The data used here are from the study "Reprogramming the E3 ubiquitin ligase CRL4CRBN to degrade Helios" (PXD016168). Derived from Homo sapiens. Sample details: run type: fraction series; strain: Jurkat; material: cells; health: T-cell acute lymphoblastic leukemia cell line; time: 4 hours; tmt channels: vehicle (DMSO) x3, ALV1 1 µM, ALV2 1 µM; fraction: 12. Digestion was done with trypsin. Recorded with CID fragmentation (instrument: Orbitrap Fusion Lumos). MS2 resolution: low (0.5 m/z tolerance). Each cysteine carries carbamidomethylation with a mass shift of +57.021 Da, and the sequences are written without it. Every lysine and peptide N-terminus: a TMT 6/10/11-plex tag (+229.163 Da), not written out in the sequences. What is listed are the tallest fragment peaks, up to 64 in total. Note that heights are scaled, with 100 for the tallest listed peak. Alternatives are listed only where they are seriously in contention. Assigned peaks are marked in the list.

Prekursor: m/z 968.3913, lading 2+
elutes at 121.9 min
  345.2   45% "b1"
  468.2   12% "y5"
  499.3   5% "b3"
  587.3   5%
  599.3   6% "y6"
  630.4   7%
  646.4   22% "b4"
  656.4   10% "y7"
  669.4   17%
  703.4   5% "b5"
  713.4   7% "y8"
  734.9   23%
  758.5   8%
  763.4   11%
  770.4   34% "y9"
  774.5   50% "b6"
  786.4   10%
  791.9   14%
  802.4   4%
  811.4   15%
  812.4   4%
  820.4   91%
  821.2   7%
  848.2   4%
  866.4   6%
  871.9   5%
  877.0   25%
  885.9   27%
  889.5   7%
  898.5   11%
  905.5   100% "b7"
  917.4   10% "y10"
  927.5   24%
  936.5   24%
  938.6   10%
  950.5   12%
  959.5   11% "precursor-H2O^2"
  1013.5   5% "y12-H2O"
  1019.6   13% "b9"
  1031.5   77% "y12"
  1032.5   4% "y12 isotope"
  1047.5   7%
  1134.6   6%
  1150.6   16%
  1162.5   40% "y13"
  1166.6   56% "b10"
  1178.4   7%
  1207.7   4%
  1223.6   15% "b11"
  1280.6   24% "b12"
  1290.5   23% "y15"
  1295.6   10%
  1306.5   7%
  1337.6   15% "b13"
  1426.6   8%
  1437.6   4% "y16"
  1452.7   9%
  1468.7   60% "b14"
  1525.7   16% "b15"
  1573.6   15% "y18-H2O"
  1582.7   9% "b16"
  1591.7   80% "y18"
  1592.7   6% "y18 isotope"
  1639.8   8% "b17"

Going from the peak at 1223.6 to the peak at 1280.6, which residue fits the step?
Spacing 57.0 -> glycine (G), residue mass 57.0.

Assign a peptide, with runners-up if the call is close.
1) DPGM[Oxidation]GAMGGM[Oxidation]GGGMGGGMF - fairly confident, 95%